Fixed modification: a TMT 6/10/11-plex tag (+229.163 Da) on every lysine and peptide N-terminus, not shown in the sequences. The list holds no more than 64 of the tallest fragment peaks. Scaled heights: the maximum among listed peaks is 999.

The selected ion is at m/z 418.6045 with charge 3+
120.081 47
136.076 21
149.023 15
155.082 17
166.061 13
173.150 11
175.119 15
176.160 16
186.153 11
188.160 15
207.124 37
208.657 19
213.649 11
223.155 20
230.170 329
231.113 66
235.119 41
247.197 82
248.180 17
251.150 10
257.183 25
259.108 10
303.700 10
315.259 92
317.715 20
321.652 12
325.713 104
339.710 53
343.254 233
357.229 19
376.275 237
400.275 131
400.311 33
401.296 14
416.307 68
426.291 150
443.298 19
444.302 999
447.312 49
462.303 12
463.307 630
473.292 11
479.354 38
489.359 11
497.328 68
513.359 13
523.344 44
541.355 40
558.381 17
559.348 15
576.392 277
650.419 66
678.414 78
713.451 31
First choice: LTPHISK 99%
Mods: only the fixed ones | Elemental formula: C52[13C]8H102N12[15N]2O14 | Theoretical neutral mass: 1252.7909 Da | Precursor error: +0.6 ppm | Intensity explained: 78% | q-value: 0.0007 | Precursor neutral mass: 1252.792 Da
Peaks accounted for: y1 at 376.275; y2 at 463.307; y3 at 576.392; y4 at 713.451; y4(2+) at 357.229; b1 at 343.254; b2 at 444.302; b3 at 541.355; b4 at 678.414; b4(2+) at 339.710; y2-18(2+) at 223.155; y3-18 at 558.381; b2-18 at 426.291; b3-18 at 523.344; a1 at 315.259; a2 at 416.307; a3 at 513.359; a4 at 650.419; PH-28 internal at 207.124; PH internal at 235.119; HI internal at 251.150; whole tag at 230.170

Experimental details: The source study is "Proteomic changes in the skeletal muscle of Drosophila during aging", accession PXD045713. Sampled organism(s): Drosophila melanogaster. Experimental condition: run type: fraction series; strain: w1118; material: thorax (skeletal muscle), male; mixed conditions: age 1 week and 8 weeks; fraction: 7. The protease here was trypsin. The measurements used Orbitrap Fusion as the mass spectrometer and HCD for fragmentation.